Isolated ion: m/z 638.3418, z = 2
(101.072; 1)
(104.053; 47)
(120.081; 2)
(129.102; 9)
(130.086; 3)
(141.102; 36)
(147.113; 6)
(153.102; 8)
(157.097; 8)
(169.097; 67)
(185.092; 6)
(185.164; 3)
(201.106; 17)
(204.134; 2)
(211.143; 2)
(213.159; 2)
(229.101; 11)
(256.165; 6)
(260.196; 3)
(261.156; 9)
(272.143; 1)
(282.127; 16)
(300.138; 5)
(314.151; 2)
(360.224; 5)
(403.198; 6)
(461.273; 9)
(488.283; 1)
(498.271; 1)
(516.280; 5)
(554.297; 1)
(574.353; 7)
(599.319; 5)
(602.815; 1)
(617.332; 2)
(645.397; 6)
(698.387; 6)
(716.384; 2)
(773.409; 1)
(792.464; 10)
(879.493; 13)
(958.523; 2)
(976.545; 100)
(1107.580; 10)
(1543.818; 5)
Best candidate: APMPSFALTVGGK
Conf.: 0.99
Modified residues: none; Precursor mass error: -0.2 ppm; Bonds covered: 12 of 12; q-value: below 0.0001; Source protein: Uncharacterized protein (NVIE_017090, A0A060HS38); Protein's organism: Nitrososphaera viennensis; Order not shown by the fragments: none
Fragment annotation: 104.05 (imm(M)) | 120.08 (imm(F)) | 129.10 (y1-18) | 130.09 (y1-17) | 141.10 (a2) | 147.11 (y1) | 157.10 (int(VG)) | 169.10 (b2) | 185.09 (int(PS)) | 201.11 (int(PM-28)) | 204.13 (y2) | 229.10 (int(PM)) | 261.16 (y3) | 272.14 (a3) | 282.13 (b3-18) | 300.14 (b3) | 360.22 (y4) | 403.20 (int(PSFA)) | 461.27 (y5) | 516.28 (int(PSFAL)) | 554.30 (y11^2) | 574.35 (y6) | 602.82 (y12^2) | 617.33 (int(PSFALT)) | 645.40 (y7) | 792.46 (y8) | 879.49 (y9) | 976.55 (y10) | 1107.58 (y11)

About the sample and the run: The biological material was derived from Nitrososphaera viennensis EN76. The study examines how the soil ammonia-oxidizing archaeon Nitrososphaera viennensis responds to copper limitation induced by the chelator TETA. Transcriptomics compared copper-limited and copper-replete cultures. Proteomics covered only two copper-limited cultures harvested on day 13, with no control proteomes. Sample details: strain: EN76; material: cells; treatment: copper limitation (TETA chelator); time: 13 days; extract: TRIzol protein extract. The peptides come from proteins digested with trypsin. MS used: Q Exactive Plus. Peaks come from MaxQuant's processed lists, in which most multiply charged fragments are given as 1+.